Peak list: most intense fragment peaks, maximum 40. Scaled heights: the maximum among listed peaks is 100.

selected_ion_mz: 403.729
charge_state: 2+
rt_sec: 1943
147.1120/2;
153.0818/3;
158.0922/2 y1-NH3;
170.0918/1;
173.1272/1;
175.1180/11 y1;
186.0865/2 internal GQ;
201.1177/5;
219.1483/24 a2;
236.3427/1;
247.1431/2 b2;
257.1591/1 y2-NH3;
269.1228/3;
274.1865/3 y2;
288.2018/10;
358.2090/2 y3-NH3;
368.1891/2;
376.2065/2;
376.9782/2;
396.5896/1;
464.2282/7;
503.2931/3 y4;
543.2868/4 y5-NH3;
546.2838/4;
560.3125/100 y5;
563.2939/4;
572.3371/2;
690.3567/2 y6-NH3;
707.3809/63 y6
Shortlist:
1. VFGQTVR, 0.99
PTMs: none
Theoretical neutral mass: 805.4446 Da
Order taken from the database: Q4-T5

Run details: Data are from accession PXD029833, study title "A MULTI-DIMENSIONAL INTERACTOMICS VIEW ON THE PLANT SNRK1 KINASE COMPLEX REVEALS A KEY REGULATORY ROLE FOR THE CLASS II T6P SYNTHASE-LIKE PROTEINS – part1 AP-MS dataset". The material is from Arabidopsis thaliana. The enzyme used for digestion was trypsin.